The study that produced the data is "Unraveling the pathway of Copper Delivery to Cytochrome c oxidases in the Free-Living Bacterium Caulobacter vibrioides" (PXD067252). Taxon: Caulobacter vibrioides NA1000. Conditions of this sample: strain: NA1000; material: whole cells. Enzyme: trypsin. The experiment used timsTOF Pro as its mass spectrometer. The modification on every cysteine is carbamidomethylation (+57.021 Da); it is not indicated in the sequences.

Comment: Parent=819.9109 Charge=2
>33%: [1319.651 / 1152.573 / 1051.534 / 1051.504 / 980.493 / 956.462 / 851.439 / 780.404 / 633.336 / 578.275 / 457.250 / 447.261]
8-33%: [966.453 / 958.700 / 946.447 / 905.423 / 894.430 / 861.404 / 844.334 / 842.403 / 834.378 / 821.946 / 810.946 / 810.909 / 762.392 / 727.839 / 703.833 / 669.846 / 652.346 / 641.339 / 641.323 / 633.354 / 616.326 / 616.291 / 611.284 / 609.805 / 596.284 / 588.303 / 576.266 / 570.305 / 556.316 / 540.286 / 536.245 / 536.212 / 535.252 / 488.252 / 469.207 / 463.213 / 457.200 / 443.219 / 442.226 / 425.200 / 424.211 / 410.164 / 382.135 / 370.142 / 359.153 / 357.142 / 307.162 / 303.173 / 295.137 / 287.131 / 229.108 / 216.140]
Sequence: TLSGQTAEAFWNSVK
ID confidence: 99%
Mods: none
Molecular formula: C73H111N19O24
Matched intensity: 37%
Bonds covered: 7 of 14
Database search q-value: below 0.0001
Species: Caulobacter vibrioides
Identified fragments: 447.261 is y4, 588.303 is b6, 633.336 is y5, 641.323 is b7-H2O, 703.833 is y13-H2O(2+), 762.392 is y6-H2O, 780.404 is y6, 810.909 is parent-H2O(2+), 842.403 is b9-NH3, 851.439 is y7, 980.493 is y8, 1051.534 is y9, 1152.573 is y10, 1319.651 is y12-H2O